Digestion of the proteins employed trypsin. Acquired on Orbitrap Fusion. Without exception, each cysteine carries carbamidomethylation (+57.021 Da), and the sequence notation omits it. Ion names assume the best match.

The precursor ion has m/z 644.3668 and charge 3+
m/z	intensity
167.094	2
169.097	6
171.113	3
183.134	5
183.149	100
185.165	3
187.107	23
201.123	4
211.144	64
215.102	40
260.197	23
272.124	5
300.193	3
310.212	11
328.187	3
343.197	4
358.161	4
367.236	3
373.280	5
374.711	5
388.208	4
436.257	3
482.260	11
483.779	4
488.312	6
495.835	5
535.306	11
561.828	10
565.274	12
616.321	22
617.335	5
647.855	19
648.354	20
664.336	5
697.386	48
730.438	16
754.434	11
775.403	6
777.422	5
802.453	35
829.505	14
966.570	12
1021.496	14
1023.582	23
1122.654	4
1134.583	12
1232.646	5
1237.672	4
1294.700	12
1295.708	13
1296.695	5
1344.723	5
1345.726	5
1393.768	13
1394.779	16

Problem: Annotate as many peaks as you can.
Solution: y2 260.197; y3 373.280; y4 488.312; y6 730.438; y7 829.505; y8 966.570; y8^2+ 483.779; y9 1023.582; y10 1122.654; y10^2+ 561.828; y11 1237.672; y12 1294.700; y12^2+ 647.855; y13 1393.768; y13^2+ 697.386; y15^2+ 802.453; y15^3+ 535.306; b2 215.102; b3 328.187; a2 187.107; a3 300.193; internal IP-CO 183.149; internal IP 211.144; internal VGD 272.124; internal PIV 310.212; internal LED 358.161; internal PIVG 367.236; internal PIVGD 482.260; y12^2+ isotope 648.354; y12 isotope 1295.708; y13 isotope 1394.779

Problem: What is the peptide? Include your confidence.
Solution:
1) VDIPIVGDVGHVLEDILK | 99%